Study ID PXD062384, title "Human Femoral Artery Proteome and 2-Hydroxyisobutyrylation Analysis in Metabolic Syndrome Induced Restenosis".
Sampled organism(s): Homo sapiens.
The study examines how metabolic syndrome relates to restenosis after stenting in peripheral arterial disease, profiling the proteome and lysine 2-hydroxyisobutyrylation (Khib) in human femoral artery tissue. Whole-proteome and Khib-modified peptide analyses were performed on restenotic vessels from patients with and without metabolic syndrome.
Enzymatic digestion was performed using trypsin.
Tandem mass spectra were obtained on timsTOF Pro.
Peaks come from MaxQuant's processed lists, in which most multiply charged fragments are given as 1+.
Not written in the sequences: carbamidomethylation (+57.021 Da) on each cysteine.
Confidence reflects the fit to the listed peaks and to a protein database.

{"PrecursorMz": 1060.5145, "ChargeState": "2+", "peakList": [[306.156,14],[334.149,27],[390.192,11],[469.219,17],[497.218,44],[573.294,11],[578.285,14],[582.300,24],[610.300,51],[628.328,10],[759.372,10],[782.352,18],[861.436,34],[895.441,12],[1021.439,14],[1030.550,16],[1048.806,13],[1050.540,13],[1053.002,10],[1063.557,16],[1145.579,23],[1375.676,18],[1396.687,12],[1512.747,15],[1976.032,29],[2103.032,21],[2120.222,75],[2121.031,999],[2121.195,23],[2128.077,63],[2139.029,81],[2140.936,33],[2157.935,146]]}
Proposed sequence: HN[Ammonia-loss]VYINGITYTPVSSTNEK
Certainty: toss-up
Observed mass: 2119.014 Da
Ion assignments:
* 610.300 = b5
* 497.218 = b4
* 861.436 = y8
* 334.149 = b3
* 582.300 = a5
* 469.219 = a4
* 306.156 = a3
* 578.285 = y5
* 1396.687 = y13
* 390.192 = y3